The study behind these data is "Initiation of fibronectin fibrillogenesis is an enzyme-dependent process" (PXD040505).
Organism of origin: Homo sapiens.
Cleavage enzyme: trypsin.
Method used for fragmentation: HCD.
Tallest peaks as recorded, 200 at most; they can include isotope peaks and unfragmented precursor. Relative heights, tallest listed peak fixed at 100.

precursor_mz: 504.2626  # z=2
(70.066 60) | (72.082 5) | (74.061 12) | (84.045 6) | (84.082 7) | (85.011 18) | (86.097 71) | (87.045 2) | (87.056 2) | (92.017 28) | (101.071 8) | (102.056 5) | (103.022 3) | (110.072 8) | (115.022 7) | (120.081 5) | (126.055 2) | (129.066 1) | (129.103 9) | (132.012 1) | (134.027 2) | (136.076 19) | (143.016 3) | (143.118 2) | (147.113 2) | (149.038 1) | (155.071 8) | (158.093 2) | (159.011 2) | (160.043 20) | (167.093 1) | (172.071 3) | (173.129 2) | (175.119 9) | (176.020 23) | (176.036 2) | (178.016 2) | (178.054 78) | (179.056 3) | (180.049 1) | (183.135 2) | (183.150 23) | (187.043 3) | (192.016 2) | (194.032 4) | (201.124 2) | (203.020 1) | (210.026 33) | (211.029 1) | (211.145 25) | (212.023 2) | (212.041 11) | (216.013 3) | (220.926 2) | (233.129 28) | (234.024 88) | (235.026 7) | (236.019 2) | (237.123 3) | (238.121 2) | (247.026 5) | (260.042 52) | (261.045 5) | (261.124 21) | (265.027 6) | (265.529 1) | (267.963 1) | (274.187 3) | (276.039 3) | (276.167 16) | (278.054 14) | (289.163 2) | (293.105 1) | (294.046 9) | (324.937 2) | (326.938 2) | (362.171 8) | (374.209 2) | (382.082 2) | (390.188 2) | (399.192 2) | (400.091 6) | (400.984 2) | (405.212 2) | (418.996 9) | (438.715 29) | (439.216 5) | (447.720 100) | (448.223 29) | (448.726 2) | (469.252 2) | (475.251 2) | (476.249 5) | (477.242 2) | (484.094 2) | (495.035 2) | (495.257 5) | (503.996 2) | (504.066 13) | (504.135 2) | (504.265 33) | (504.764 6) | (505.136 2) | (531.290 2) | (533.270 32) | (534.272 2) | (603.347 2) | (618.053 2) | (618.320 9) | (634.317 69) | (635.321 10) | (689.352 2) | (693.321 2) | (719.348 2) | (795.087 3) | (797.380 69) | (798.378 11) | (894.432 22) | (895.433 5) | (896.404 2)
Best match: LPYTGAETR [high]
Modifications: none
Elemental formula: C44H70N12O15
Precursor error: +2.3 ppm
Matched intensity: 56%
Cleavages seen: 8 of 8
Neutral mass: 1006.511 Da
Stretches of unproven order: none
Peak identities: [(70.066, "immonium P"), (74.061, "immonium T"), (84.045, "immonium E-18"), (86.097, "immonium L/I"), (101.071, "GA-28 internal"), (102.056, "immonium E"), (129.066, "GA internal"), (136.076, "immonium Y"), (158.093, "y1-17"), (175.119, "y1"), (183.150, "a2"), (211.145, "b2"), (233.129, "PY-28 internal"), (261.124, "PY internal"), (276.167, "y2"), (362.171, "PYT internal"), (374.209, "b3"), (390.188, "y7-18^2"), (399.192, "y7^2"), (405.212, "y3"), (438.715, "y8-18^2"), (439.216, "y8-18^2+i"), (447.720, "y8^2"), (448.223, "y8^2+i"), (448.726, "y8^2+2i"), (475.251, "b4"), (476.249, "y4"), (495.257, "precursor-18^2"), (504.265, "precursor^2"), (504.764, "precursor^2+i"), (533.270, "y5"), (534.272, "y5+i"), (634.317, "y6"), (635.321, "y6+i"), (797.380, "y7"), (798.378, "y7+i"), (894.432, "y8"), (895.433, "y8+i")]